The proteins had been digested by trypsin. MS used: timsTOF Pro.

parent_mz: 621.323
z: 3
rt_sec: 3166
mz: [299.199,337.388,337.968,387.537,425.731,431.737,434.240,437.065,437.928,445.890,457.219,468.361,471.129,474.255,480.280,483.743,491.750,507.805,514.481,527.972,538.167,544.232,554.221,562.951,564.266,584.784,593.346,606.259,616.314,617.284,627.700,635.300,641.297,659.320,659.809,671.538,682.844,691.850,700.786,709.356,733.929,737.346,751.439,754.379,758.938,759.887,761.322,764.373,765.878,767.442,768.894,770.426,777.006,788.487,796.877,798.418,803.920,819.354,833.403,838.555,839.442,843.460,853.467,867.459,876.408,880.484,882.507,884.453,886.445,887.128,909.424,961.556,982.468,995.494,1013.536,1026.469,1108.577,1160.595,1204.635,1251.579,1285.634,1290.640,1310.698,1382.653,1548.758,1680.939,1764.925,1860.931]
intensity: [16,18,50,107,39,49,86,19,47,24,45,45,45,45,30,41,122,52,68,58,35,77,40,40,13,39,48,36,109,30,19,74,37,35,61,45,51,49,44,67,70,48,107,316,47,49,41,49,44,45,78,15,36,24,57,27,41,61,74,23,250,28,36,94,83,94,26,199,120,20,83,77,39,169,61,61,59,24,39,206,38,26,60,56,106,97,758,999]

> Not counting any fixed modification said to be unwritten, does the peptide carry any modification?
Modifications to report: none.

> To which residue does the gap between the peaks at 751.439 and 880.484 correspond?
The separation is 129.045, consistent with glutamate (E) at residue mass 129.043.

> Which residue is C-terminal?
Lysine, written K.

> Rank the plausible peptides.
PSANRDLLDEGTLYVAK (secure)

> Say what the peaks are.
mz,ion
425.731,b8-NH3++
431.737,y8-H2O++
434.240,b8++
480.280,y4
491.750,b9++
584.784,b11++
635.300,b12++
641.297,b6
682.844,b13-H2O++
691.850,b13++
737.346,b7-NH3
751.439,y7
754.379,b7
764.373,b14-H2O++
803.920,y14++
839.442,y15++
867.459,b8
880.484,y8
995.494,y9
1108.577,y10
1204.635,y11-NH3
1251.579,b12-H2O
1764.925,y16

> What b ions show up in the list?
b6, b7, b8, b9, b11, b12 and b13.

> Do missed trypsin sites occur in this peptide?
1: after R5.

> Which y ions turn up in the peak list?
y4, y7, y8, y9, y10, y14, y15 and y16.